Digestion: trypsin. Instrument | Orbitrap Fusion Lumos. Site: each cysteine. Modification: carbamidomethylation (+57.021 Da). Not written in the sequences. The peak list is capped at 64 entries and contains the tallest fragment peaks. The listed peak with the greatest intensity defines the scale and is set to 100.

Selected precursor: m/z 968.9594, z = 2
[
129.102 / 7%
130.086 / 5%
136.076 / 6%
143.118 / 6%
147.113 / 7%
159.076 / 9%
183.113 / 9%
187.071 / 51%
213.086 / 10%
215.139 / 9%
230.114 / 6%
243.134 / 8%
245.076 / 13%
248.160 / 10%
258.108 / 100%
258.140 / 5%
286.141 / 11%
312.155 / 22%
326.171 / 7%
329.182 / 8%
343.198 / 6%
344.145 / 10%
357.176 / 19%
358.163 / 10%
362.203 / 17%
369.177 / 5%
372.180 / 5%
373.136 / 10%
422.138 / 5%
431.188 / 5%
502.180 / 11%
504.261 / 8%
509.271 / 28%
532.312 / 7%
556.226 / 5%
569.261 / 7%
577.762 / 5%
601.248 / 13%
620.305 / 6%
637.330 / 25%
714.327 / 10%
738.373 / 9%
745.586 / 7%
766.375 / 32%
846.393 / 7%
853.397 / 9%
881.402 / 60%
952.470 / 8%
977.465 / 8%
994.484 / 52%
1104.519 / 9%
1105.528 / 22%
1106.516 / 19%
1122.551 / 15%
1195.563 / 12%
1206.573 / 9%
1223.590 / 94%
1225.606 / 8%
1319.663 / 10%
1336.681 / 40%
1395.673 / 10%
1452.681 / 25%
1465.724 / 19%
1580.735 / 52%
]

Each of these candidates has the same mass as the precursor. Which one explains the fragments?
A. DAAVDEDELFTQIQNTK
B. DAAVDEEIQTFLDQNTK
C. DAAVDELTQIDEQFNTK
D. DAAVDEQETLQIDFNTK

The peptide is DAAVDELTQIDEQFNTK (C). The b and y ions that match come to 10 for A, 10 for B, 18 for C and 11 for D.

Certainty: 0.99
Assigned peaks:
| m/z | ion |
|---|---|
| 129.102 | y1-H2O |
| 130.086 | y1-NH3 |
| 147.113 | y1 |
| 159.076 | a2 |
| 187.071 | b2 |
| 215.139 | internal-LT |
| 230.114 | a3 |
| 243.134 | internal-EL |
| 245.076 | internal-DE |
| 248.160 | y2 |
| 258.108 | b3 |
| 286.141 | internal-AVD |
| 329.182 | a4 |
| 343.198 | internal-LTQ |
| 344.145 | internal-VDE |
| 357.176 | b4 |
| 358.163 | internal-DEL |
| 362.203 | y3 |
| 373.136 | internal-DEQ |
| 509.271 | y4 |
| 601.248 | b6 |
| 620.305 | y5-NH3 |
| 637.330 | y5 |
| 714.327 | b7 |
| 766.375 | y6 |
| 881.402 | y7 |
| 977.465 | y8-NH3 |
| 994.484 | y8 |
| 1104.519 | y9-H2O |
| 1105.528 | y9-NH3 |
| 1122.551 | y9 |
| 1206.573 | y10-NH3 |
| 1223.590 | y10 |
| 1319.663 | y11-NH3 |
| 1336.681 | y11 |
| 1465.724 | y12 |
| 1580.735 | y13 |